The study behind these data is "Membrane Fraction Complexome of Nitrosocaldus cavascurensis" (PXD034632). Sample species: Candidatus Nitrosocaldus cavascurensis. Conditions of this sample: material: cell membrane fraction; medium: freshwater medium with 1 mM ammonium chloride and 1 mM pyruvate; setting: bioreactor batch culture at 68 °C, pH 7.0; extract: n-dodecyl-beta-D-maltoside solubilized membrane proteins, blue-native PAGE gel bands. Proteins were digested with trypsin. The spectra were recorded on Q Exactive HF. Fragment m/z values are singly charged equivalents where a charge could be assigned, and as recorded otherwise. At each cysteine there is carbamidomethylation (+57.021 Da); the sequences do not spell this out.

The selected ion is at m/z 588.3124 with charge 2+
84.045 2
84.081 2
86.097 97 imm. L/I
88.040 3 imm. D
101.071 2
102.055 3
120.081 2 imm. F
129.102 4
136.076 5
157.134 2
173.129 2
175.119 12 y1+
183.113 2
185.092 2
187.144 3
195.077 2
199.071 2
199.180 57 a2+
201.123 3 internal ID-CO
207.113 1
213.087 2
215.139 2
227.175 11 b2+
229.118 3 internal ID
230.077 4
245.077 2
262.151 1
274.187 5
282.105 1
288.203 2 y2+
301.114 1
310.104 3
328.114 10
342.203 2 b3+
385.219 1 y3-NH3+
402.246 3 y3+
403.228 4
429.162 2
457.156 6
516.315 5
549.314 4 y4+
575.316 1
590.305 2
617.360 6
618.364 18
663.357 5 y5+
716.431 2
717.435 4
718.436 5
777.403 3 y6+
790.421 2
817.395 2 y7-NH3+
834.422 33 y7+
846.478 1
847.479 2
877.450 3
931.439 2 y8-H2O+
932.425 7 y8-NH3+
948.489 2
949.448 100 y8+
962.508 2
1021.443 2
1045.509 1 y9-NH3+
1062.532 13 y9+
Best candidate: IIDGNNFNLR (high)
Modified residues: none
Chemical formula: C51H82N16O16
Theoretical neutral mass: 1174.6095 Da
Explained intensity: 73%
Neutral mass: 1174.610 Da
Residues whose order the peaks leave open: none